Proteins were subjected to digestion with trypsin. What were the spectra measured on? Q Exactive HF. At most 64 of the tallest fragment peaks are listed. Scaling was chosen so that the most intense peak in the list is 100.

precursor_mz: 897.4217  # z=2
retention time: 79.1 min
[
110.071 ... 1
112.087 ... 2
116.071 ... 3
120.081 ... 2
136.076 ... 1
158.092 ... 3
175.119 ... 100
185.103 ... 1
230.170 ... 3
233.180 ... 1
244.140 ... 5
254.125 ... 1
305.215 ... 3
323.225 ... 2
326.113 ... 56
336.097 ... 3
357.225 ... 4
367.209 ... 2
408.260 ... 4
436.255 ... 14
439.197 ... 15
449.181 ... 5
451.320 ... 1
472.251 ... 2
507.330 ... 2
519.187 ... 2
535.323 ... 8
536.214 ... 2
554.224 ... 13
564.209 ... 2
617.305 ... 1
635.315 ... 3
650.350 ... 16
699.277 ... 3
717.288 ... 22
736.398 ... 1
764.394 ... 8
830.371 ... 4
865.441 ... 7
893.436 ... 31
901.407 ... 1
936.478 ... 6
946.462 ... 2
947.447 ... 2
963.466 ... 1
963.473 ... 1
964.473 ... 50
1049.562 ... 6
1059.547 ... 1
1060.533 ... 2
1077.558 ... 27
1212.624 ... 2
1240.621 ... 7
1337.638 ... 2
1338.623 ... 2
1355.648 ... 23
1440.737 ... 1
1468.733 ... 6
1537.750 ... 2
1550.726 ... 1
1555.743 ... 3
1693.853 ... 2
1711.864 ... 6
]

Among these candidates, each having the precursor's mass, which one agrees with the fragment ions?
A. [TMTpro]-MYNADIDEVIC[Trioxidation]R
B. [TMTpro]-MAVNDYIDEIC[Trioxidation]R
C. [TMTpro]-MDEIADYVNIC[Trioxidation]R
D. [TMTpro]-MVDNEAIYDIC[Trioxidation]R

The answer is D, [TMTpro]-MVDNEAIYDIC[Trioxidation]R. Ion matches (b and y): 6 for A, 6 for B, 6 for C and 17 for D.

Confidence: very likely
Assignments:
m/z 175.119: y1
m/z 326.113: y2
m/z 964.473: b6
m/z 893.436: b5
m/z 1077.558: b7
m/z 1355.648: b9
m/z 717.288: y5
m/z 650.350: b3
m/z 439.197: y3
m/z 436.255: b1
m/z 554.224: y4
m/z 764.394: b4
m/z 535.323: b2
m/z 1240.621: b8
m/z 865.441: a5
m/z 1049.562: a7
m/z 1468.733: b10
m/z 936.478: a6
m/z 830.371: y6
m/z 408.260: a1
m/z 305.215: intact tag
m/z 158.092: y1-17
m/z 699.277: y5-18
m/z 947.447: b6-17
m/z 536.214: y4-18
m/z 1338.623: b9-17
m/z 112.087: immonium R-17
m/z 507.330: a2
m/z 946.462: b6-18
m/z 1060.533: b7-17
m/z 1212.624: a8
m/z 1337.638: b9-18
m/z 901.407: y7
m/z 1440.737: a10
m/z 136.076: immonium Y
m/z 736.398: a4
m/z 1059.547: b7-18